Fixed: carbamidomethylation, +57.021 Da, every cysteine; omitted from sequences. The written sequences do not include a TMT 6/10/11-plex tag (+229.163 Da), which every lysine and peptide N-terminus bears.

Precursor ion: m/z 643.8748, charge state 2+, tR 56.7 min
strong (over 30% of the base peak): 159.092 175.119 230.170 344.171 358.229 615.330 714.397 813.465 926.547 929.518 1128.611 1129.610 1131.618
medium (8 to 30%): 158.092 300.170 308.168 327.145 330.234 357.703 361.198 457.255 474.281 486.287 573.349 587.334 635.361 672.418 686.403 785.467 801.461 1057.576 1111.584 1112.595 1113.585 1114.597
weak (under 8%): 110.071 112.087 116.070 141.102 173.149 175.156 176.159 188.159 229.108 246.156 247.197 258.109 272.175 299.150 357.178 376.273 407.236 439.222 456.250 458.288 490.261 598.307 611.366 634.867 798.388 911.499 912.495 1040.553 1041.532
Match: QQEVVLWR (prob. 0.99)
Precursor error: +0.4 ppm; Explained intensity: 69%; Cleavages seen: 7 of 7; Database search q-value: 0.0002; Measured neutral mass: 1285.735 Da
Peaks accounted for: {"175.119": "y1", "361.198": "y2", "474.281": "y3", "573.349": "y4", "672.418": "y5", "801.461": "y6", "929.518": "y7", "358.229": "b1", "486.287": "b2", "615.330": "b3", "714.397": "b4", "813.465": "b5", "926.547": "b6", "158.092": "y1-NH3", "344.171": "y2-NH3", "457.255": "y3-NH3", "912.495": "y7-NH3", "598.307": "b3-NH3", "330.234": "a1", "458.288": "a2", "587.334": "a3", "686.403": "a4", "785.467": "a5", "634.867": "precursor-H2O++", "635.361": "precursor-NH3++", "258.109": "int QE", "272.175": "int LW-CO", "300.170": "int LW", "357.178": "int QEV", "112.087": "R-NH3 immonium", "159.092": "W immonium", "230.170": "cleaved tag"}

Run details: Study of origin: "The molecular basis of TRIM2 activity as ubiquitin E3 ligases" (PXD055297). Species listed for the study: Homo sapiens and Mus musculus. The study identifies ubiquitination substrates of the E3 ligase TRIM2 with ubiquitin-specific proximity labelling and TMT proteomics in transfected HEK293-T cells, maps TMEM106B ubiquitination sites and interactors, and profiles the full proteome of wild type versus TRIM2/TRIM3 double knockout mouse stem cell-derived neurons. Conditions of this sample: method: TMT isobaric labelling, high pH reversed-phase fractionation, nanoLC-MS/MS DDA; fraction: fraction 10. The protease used was trypsin. The fragments were produced by HCD.